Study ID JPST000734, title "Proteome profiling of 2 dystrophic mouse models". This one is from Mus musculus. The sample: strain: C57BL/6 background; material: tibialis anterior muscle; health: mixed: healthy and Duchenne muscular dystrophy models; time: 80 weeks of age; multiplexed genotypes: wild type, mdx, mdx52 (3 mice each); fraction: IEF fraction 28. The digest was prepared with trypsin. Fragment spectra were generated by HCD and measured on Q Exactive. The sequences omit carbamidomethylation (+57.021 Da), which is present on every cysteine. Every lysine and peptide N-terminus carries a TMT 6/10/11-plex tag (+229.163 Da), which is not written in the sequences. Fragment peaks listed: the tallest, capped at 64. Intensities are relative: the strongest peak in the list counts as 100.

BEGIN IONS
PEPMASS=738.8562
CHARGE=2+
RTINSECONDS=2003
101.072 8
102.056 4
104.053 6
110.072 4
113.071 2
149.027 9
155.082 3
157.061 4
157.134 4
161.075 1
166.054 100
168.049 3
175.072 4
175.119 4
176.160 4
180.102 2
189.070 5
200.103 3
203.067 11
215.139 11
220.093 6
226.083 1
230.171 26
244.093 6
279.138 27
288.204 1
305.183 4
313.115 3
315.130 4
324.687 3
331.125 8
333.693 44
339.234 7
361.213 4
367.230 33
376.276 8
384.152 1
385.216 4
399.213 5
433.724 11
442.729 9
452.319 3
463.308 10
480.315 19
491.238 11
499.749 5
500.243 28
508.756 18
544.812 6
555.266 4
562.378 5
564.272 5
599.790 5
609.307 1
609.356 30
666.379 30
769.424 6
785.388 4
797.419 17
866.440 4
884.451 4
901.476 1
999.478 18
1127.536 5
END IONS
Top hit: HLEGMSDQAIM[Oxidation] [0.99]
Modified residues: oxidation on M11 | Molecular formula: C58[13C]4H102N15[15N]O21S2 | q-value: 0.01 | Protein: Phosphoglycerate mutase 2 (Pgam2, O70250) | Protein's organism: Mus musculus | Precursor neutral mass: 1475.698 Da | Peptide ends: one end was not made by the enzyme | Order not shown by the fragments: none
Fragment assignments:
101.072,imm Q
102.056,imm E
104.053,imm M
110.072,imm H
161.075,int. GM-CO
166.054,y_1
175.072,int. SD-CO
189.070,int. GM
200.103,int. QA
203.067,int. SD
215.139,y_2-CH4SO
230.171,whole tag
244.093,int. DQ
279.138,y_2
313.115,int. SDQ-H2O
315.130,int. DQA
331.125,int. SDQ
339.234,a_1
367.230,b_1
399.213,b_5 2+
433.724,b_6-H2O 2+
442.729,b_6 2+
452.319,a_2
480.315,b_2
491.238,b_7-H2O 2+
500.243,b_7 2+
555.266,b_8-H2O 2+
564.272,b_8 2+
599.790,b_9 2+
609.356,b_3
666.379,b_4
769.424,a_5
797.419,b_5
866.440,b_6-H2O
884.451,b_6
999.478,b_7
1127.536,b_8